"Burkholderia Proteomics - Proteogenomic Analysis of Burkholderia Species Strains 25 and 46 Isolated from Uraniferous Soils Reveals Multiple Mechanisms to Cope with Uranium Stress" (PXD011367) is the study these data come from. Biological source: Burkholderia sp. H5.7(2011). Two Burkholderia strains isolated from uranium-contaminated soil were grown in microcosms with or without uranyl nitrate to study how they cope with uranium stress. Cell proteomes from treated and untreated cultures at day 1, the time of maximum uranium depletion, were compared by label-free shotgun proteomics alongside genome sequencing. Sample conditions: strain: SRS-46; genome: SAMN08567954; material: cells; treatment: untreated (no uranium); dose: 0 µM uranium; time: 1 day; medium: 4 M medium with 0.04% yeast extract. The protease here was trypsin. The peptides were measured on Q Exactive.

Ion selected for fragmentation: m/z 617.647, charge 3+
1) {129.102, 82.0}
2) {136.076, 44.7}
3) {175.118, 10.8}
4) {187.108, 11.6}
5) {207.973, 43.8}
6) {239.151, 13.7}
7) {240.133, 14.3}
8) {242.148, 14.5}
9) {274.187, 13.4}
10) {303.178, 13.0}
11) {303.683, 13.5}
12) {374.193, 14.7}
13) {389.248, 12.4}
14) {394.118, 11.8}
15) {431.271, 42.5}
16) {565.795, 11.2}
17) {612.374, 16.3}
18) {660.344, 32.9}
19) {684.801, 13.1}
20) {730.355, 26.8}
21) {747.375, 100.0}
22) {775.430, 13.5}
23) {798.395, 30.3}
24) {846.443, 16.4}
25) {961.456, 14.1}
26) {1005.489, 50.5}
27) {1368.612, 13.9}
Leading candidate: KQLLEYDDVSNDQRK
P(correct): 0.99
PTMs: none | Calculated monoisotopic mass: 1849.9170 Da | Share of listed intensity explained: 77% | Order not fixed by the main ion series: K1-L4, N11-D12, Q13-K15
Fragment assignments:
747.375: y6
129.102: y1-18
1005.489: b8
136.076: imm Y
431.271: y3
660.344: y5
730.355: y6-17
846.443: y7
612.374: b5
374.193: y6^2
242.148: int(QL)
240.133: b2-17
961.456: y8
1368.612: y11
239.151: b2-18
775.430: b6
684.801: y11^2
187.108: int(VS)